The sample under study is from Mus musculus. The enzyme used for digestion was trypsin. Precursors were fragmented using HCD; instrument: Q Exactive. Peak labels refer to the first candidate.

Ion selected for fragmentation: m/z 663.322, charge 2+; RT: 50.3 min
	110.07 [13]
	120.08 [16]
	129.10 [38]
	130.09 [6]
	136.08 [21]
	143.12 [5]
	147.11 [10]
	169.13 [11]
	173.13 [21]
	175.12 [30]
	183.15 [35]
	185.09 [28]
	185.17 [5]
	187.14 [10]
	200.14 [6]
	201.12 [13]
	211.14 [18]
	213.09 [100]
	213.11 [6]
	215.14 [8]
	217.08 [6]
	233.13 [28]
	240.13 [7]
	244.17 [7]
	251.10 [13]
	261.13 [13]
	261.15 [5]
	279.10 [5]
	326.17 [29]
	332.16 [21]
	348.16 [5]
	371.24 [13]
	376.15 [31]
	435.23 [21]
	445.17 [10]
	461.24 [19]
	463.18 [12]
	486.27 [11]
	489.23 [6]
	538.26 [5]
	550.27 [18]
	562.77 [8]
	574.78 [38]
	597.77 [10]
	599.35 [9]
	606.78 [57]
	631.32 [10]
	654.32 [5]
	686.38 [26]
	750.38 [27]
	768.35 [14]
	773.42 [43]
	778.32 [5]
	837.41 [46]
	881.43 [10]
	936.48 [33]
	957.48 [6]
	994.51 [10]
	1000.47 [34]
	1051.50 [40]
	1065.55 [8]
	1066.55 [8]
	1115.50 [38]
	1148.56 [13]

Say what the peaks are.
{"175.12": "y(1)", "435.23": "y(3)", "550.27": "y(4)", "750.38": "y(6)", "837.41": "y(7)", "1000.47": "y(8)", "1115.50": "y(9)", "606.78": "y(10)(2+)", "211.14": "b(2)", "326.17": "b(3)", "489.23": "b(4)", "371.24": "y(3)-CH4SO", "486.27": "y(4)-CH4SO", "599.35": "y(5)-CH4SO", "686.38": "y(6)-CH4SO", "773.42": "y(7)-CH4SO", "936.48": "y(8)-CH4SO", "1051.50": "y(9)-CH4SO", "1148.56": "y(10)-CH4SO", "574.78": "y(10)-CH4SO(2+)", "597.77": "y(10)-H2O(2+)", "183.15": "a(2)", "461.24": "a(4)", "631.32": "precursor-CH4SO(2+)", "654.32": "precursor-H2O(2+)", "376.15": "int. PDY", "463.18": "int. PDYS", "136.08": "imm. Y"}

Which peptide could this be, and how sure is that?
LPDYSSIDIM[+15.9949]R
Match confidence: very strong, 99%

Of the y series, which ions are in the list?
y1, y3, y4, y6, y7, y8, y9 and y10.

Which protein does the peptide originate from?
E3 ubiquitin-protein ligase TRIP12 (Trip12, G5E870), residues 1998 to 2008.

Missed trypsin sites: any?
No site was missed.

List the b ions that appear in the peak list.
b2, b3 and b4.